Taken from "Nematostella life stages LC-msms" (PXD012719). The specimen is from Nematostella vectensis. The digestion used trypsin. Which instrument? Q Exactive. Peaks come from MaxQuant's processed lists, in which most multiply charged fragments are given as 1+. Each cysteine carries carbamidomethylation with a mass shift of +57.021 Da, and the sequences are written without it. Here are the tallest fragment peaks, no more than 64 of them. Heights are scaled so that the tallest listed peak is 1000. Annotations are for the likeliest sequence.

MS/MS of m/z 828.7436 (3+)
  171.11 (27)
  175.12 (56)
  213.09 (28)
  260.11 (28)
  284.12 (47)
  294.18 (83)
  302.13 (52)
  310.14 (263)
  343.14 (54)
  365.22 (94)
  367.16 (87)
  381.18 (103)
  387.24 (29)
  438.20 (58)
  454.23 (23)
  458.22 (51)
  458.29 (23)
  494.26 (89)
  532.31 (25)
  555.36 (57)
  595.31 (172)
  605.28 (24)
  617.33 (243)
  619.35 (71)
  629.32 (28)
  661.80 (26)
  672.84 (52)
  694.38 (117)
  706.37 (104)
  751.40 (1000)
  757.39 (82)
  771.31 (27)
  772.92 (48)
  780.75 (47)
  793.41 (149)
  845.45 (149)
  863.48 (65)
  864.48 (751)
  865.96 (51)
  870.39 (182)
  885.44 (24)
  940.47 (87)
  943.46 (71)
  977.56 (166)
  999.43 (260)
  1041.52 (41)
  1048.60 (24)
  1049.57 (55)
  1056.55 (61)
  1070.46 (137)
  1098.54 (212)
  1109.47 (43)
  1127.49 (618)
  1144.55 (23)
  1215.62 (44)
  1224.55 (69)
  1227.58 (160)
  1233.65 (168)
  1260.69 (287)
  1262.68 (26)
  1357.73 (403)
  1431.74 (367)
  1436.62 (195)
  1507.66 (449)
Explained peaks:
294.18,y2 +FK
365.22,y3 +A
494.26,y4 +E
595.31,y5 +T
694.38,y6 +V
751.40,y7 +G
864.48,y8 +L
977.56,y9 +I
1048.60,y10 +A
1260.69,y12 +PD
1357.73,y13 +P
771.31,b6
870.39,b7 +V
999.43,b8 +E
1070.46,b9 +A
1127.49,b10 +G
1224.55,b11 +P
1436.62,b13 +PD
1507.66,b14 +A
343.14,b3-H2O
1109.47,b10-H2O
171.11,internal-LG
213.09,internal-PD
284.12,internal-PDA
302.13,internal-TEA
310.14,internal-PPD
367.16,internal-GPPD
381.18,internal-PPDA
Match: SSWWSHVEAGPPDAILGVTEAFK
Conf.: firm
Close rivals: none
Modifications: none; Theoretical neutral mass: 2483.2121 Da; Matched intensity: 67%; Backbone bonds with an ion: 15 of 22; From protein: Aspartate aminotransferase (NEMVEDRAFT_v1g86861, A7RMR5); Protein positions: 8-30; Peptide ends: one end was not made by the enzyme; Stretches of unproven order: S1-H6, P12-D13, F22-K23